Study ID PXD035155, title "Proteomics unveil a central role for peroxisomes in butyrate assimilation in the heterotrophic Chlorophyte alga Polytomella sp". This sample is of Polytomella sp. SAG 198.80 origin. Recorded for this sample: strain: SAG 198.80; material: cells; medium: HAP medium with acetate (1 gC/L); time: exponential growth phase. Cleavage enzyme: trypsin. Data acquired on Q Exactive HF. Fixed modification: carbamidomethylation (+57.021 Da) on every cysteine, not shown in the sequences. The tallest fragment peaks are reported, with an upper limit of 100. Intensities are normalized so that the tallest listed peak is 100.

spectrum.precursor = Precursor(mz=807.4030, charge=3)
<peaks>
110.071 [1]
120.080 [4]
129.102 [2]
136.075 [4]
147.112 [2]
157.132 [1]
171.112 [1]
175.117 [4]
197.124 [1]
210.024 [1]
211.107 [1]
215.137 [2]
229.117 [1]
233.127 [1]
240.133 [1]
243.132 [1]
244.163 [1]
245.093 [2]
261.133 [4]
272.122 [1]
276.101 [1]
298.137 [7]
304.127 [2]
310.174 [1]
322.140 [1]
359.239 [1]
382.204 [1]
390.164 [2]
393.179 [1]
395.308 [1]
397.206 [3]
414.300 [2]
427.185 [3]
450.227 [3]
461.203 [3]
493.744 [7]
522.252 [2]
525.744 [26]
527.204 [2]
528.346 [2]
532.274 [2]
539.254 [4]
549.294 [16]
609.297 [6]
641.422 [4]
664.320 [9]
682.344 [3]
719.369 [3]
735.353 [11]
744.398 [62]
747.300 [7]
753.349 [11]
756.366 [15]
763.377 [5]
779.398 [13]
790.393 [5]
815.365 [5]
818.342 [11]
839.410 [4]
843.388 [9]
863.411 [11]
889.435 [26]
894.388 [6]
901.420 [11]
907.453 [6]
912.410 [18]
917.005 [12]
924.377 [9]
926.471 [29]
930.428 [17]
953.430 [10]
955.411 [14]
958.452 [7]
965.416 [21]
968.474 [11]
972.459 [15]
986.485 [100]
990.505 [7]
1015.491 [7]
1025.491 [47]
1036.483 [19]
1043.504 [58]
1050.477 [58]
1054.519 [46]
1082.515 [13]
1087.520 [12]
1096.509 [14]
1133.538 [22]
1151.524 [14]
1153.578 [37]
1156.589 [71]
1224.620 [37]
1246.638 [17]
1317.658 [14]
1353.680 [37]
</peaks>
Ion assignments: {"175.117": "y1+", "450.227": "y4+", "549.294": "y5+", "664.320": "y6+", "735.353": "y7+", "953.430": "y9+", "1050.477": "y10+", "525.744": "y10++", "1151.524": "y11+", "609.297": "b6+", "756.366": "b7+", "843.388": "b8+", "930.428": "b9+", "1043.504": "b10+", "522.252": "b10++", "1156.589": "b11+", "532.274": "y5-NH3+", "889.435": "y9-CH4SO+", "986.485": "y10-CH4SO+", "493.744": "y10-CH4SO++", "912.410": "b9-H2O+", "1025.491": "b10-H2O+", "157.132": "a2+", "110.071": "imm(H)", "120.080": "imm(F)"}
Ranking:
1. ALTDAHFSSLLITPM(ox)AADVSTSR (prob. 0.99)
Elemental formula: C104H170N28O36S; Precursor mass error: -7.5 ppm; Precursor neutral mass: 2419.187 Da; Order not shown by the fragments: A1-H6, M15-A16, S20-S22
Likely co-fragmented peptide: YPEAVQFYQEALR, charge 2, m/z 807.40; its peaks: y3+ 359.239, b3+ 390.164, y6+ 779.398, y7+ 926.471, y8+ 1054.519, y10+ 1224.620